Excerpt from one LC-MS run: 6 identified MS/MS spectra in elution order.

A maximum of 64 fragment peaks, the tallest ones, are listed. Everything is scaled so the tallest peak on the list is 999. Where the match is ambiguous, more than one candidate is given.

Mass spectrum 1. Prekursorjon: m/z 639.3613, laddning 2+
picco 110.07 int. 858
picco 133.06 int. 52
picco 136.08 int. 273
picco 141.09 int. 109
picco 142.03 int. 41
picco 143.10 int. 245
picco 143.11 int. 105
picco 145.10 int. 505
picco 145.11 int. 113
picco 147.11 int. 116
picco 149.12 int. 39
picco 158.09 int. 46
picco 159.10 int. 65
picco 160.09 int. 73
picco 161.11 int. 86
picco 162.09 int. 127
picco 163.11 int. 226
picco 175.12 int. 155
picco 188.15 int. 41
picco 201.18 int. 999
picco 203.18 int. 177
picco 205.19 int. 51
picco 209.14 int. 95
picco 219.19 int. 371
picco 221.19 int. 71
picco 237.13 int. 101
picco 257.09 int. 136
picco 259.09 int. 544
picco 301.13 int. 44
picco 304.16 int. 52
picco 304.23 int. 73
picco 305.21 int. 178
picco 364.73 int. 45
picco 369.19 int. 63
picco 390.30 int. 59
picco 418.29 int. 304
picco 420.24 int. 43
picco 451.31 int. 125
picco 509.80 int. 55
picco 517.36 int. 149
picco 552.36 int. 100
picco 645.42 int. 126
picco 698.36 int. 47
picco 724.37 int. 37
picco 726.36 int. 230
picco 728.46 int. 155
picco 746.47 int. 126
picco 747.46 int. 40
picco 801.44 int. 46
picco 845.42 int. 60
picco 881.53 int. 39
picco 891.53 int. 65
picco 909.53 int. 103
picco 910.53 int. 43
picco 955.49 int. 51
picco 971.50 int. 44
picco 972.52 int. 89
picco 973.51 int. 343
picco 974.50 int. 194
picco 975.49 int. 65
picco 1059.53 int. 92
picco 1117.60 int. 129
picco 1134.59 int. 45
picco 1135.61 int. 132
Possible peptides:
* (+304.21)-IVQTYHVN, probability 98%
Mods: an iTRAQ 8-plex tag on the N-terminus
Intensity explained: 25%
Protein match: Alpha-actinin-1 (ACTN1, P12814)
Fragment assignments: [(133.06, "y1"), (369.19, "y3"), (418.29, "b1"), (517.36, "b2"), (645.42, "b3"), (746.47, "b4"), (909.53, "b5"), (728.46, "b4-H2O"), (891.53, "b5-H2O"), (390.30, "a1"), (110.07, "imm H"), (136.08, "imm Y")]

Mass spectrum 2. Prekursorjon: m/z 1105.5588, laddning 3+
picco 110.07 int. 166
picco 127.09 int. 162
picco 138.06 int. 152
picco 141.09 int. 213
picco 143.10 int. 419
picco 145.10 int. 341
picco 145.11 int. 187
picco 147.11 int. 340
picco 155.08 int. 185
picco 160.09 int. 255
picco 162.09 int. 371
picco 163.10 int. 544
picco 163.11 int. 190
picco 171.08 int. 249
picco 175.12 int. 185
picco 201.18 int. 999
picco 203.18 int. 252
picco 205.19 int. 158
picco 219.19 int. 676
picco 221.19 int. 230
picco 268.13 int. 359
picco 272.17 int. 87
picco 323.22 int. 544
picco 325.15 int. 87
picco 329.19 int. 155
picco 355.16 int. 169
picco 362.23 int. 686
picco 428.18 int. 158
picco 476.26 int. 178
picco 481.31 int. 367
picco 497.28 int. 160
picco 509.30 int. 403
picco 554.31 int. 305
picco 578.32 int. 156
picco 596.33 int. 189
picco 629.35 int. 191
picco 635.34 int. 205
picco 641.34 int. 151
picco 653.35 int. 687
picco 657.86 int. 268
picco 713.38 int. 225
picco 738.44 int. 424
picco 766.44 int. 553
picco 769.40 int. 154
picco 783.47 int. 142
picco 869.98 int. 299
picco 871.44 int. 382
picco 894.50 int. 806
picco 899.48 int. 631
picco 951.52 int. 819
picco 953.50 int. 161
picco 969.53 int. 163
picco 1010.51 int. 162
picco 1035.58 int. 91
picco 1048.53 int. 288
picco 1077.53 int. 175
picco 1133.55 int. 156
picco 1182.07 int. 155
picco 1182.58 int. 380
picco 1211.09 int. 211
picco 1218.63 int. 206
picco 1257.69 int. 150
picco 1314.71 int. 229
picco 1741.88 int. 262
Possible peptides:
* (+304.21)-GHRGFSGLQGPPGPPGSPGEQGPSGASGPAGPR selected as M+3, probability 85%
Mods: an iTRAQ 8-plex tag on the N-terminus
Intensity explained: 12%
Protein match: Collagen alpha-1(I) chain (COL1A1, P02452)
Fragment assignments: [(175.12, "y1"), (272.17, "y2"), (329.19, "y3"), (497.28, "y5"), (554.31, "y6"), (641.34, "y7"), (769.40, "y9"), (1010.51, "y12"), (362.23, "b1"), (110.07, "imm H")]

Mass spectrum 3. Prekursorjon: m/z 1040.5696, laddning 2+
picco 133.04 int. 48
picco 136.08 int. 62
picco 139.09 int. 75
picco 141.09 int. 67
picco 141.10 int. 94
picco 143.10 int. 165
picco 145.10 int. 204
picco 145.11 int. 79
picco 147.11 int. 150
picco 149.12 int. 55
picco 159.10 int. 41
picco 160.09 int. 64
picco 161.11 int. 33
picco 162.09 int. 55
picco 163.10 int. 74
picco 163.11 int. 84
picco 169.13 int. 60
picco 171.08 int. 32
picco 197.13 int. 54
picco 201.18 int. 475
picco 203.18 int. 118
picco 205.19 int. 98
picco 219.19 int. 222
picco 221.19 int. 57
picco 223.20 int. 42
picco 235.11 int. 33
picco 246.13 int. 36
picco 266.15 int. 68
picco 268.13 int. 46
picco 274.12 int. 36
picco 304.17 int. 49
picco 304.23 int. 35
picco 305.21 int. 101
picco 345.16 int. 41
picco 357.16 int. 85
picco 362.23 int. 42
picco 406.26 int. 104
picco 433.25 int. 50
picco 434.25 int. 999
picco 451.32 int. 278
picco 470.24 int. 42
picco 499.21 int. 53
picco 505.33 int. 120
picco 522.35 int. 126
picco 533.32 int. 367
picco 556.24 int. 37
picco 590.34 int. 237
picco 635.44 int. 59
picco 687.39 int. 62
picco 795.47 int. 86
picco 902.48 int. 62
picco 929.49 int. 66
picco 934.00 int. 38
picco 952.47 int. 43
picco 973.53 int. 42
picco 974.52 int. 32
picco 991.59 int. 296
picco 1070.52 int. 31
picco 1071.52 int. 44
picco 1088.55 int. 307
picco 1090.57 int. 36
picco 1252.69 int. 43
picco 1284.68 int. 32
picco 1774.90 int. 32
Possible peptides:
* (+304.21)-EVGPTNADPVC(+57.02)LAK(+304.21) selected as M+1, probability 99%
Mods: an iTRAQ 8-plex tag on the N-terminus, carbamidomethylation on C11 and an iTRAQ 8-plex tag on K14
Intensity explained: 56%
Protein match: Ceruloplasmin (CP, P00450)
Fragment assignments: [(451.32, "y1"), (522.35, "y2"), (635.44, "y3"), (795.47, "y4"), (991.59, "y6"), (434.25, "b1"), (533.32, "b2"), (590.34, "b3"), (687.39, "b4"), (902.48, "b6"), (973.53, "b7"), (1088.55, "b8"), (1284.68, "b10"), (1071.52, "b8-NH3"), (406.26, "a1"), (505.33, "a2"), (169.13, "int. PV-CO"), (197.13, "int. PV"), (246.13, "int. C(+57.02)L-CO"), (274.12, "int. C(+57.02)L"), (345.16, "int. C(+57.02)LA"), (357.16, "int. PVC(+57.02)"), (470.24, "int. PVC(+57.02)L"), (499.21, "int. PTNAD"), (133.04, "imm C(cam)"), (305.21, "cleaved tag")]

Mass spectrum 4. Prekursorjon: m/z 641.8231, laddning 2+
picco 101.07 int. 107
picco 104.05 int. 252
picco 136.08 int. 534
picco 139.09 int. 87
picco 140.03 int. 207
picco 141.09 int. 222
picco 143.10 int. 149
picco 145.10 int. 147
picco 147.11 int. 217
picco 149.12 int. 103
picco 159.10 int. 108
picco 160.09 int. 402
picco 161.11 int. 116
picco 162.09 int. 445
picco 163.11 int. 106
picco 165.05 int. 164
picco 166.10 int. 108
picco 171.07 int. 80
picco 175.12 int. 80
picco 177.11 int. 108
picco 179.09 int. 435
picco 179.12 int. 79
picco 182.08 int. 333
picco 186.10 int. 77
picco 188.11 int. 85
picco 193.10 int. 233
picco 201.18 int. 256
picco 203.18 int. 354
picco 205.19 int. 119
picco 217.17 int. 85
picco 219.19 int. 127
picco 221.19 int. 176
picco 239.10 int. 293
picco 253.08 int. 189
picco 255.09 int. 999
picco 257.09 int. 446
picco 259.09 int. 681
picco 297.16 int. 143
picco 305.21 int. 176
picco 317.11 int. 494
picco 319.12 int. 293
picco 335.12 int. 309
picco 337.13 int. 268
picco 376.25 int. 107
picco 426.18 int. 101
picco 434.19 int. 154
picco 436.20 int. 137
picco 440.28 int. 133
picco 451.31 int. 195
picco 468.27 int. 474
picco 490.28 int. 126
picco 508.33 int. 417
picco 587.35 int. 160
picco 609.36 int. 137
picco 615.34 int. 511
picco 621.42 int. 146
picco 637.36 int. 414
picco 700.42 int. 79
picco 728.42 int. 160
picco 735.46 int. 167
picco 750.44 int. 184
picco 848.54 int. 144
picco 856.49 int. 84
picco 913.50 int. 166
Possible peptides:
* (+304.21)-YFLQGMGY, probability 99%
Mods: an iTRAQ 8-plex tag on the N-terminus
Intensity explained: 23%
Fragment assignments: [(182.08, "y1"), (239.10, "y2"), (468.27, "b1"), (615.34, "b2"), (728.42, "b3"), (856.49, "b4"), (913.50, "b5"), (440.28, "a1"), (587.35, "a2"), (700.42, "a3"), (101.07, "imm Q"), (104.05, "imm M"), (136.08, "imm Y")]

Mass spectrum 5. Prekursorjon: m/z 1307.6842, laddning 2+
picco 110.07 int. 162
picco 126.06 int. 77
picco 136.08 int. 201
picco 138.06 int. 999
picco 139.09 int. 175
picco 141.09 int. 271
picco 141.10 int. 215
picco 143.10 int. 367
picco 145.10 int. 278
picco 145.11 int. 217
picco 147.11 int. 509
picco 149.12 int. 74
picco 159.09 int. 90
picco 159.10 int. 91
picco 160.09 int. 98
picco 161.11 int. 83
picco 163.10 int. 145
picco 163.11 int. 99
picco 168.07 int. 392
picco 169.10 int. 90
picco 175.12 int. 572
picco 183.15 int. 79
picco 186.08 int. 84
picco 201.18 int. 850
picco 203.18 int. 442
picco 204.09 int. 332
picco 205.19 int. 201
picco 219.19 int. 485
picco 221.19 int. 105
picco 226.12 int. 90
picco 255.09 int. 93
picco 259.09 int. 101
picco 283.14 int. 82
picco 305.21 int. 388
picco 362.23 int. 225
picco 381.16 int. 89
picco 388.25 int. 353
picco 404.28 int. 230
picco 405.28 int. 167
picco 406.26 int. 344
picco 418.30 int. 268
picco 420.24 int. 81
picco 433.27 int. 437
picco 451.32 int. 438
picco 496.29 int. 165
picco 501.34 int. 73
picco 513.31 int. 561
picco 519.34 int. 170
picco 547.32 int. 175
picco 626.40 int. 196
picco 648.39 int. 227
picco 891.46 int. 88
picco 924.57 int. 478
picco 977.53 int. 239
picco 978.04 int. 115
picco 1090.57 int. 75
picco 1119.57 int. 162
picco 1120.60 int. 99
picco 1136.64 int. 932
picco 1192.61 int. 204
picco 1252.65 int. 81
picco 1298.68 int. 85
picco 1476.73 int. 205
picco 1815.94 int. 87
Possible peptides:
* (+304.21)-TLENELDELDPDNALLPAGLR selected as M+2, probability 99%
Mods: an iTRAQ 8-plex tag on the N-terminus
Intensity explained: 30%
Protein match: Tropomodulin-1 (TMOD1, P28289)
Fragment assignments: [(175.12, "y1"), (513.31, "y5"), (626.40, "y6"), (924.57, "y9"), (1136.64, "y11"), (406.26, "b1"), (519.34, "b2"), (648.39, "b3"), (891.46, "b5"), (1119.57, "b7"), (1476.73, "b10"), (496.29, "y5-NH3"), (501.34, "b2-H2O"), (226.12, "int. PAG"), (305.21, "cleaved tag")]

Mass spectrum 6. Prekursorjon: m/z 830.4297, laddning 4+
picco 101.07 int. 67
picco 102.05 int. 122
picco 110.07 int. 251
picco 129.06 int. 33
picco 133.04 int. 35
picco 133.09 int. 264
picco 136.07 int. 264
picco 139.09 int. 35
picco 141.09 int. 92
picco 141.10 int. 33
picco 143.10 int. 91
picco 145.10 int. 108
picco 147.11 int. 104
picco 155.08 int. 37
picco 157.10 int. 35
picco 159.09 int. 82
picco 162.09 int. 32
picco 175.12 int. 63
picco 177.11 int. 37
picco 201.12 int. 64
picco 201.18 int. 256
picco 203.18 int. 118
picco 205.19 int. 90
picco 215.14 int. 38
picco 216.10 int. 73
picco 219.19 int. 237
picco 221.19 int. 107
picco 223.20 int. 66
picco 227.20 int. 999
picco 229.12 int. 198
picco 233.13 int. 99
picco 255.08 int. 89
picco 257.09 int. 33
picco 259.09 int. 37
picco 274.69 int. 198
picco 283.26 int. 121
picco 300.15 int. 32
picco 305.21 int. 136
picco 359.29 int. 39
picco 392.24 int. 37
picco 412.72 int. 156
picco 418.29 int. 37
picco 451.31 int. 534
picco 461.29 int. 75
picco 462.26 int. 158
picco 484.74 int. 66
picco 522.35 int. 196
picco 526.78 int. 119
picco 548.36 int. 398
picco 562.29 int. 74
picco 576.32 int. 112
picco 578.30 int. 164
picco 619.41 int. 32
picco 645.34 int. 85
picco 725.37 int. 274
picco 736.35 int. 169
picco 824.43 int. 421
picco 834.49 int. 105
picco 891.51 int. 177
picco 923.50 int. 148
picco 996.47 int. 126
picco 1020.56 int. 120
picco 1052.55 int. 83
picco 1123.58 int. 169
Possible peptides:
* (+304.21)-GVDC(+57.02)PYLATYVDWHFLLESQAPK(+304.21) selected as M+1, probability 90%
Mods: an iTRAQ 8-plex tag on the N-terminus, carbamidomethylation on C4 and an iTRAQ 8-plex tag on K23
Intensity explained: 31%
Protein match: Amine oxidase [copper-containing] 3 (AOC3, Q16853)
Fragment assignments: [(451.31, "y1"), (548.36, "y2"), (274.69, "y2^2"), (619.41, "y3"), (834.49, "y5"), (461.29, "b2"), (576.32, "b3"), (736.35, "b4"), (996.47, "b6"), (101.07, "imm Q"), (102.05, "imm E"), (110.07, "imm H"), (133.04, "imm C(cam)"), (136.07, "imm Y"), (159.09, "imm W"), (305.21, "cleaved tag")]

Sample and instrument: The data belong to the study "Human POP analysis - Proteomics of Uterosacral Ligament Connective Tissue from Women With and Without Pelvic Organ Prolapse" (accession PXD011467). The sample analysed here came from Homo sapiens. Conditions of this sample: material: uterosacral ligament connective tissue. Protease for the digest: trypsin. Spectra from Q Exactive.